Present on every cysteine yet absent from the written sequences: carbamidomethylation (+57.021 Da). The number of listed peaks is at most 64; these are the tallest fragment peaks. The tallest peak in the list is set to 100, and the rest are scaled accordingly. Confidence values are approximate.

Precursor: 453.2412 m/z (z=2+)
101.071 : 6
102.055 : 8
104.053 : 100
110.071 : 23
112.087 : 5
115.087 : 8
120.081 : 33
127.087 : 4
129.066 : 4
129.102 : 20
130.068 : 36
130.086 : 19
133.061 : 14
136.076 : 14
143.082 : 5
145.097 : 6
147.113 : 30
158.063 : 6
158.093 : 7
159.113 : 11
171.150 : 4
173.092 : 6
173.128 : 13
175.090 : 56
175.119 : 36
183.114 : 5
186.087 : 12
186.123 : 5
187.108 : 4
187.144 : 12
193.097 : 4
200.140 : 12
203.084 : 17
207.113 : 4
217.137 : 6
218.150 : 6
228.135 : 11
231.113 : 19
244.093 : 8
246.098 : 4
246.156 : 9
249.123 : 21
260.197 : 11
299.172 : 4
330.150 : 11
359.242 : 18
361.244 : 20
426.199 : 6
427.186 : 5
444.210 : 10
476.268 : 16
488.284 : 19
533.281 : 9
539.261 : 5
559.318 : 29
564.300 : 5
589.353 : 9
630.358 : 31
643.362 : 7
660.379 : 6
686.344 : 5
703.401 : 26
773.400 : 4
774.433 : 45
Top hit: MANLDTLK (firm)
PTMs: none
Calculated mass: 904.4688 Da
Share of listed intensity explained: 41%
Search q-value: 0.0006
Neutral mass: 904.468 Da
Stretches of unproven order: none
Peak identities: y1 +K (147.11), y2 +L (260.20), y3 +T (361.24), y4 +D (476.27), y5 +L (589.35), y6 +N (703.40), y7 +A (774.43), b2 +MA (203.08), y1-H2O (129.10), y1-NH3 (130.09), a2 (175.09), int(ANL) (299.17), int(NLDT) (444.21), Imm-M (104.05)

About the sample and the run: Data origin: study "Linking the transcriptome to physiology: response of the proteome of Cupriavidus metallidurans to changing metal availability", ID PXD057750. Derived from Cupriavidus metallidurans CH34. Experimental condition: medium: Tris-buffered mineral salt medium with sodium gluconate. For digestion, trypsin was used. Fragmentation by HCD; spectra measured on Orbitrap Exploris 480.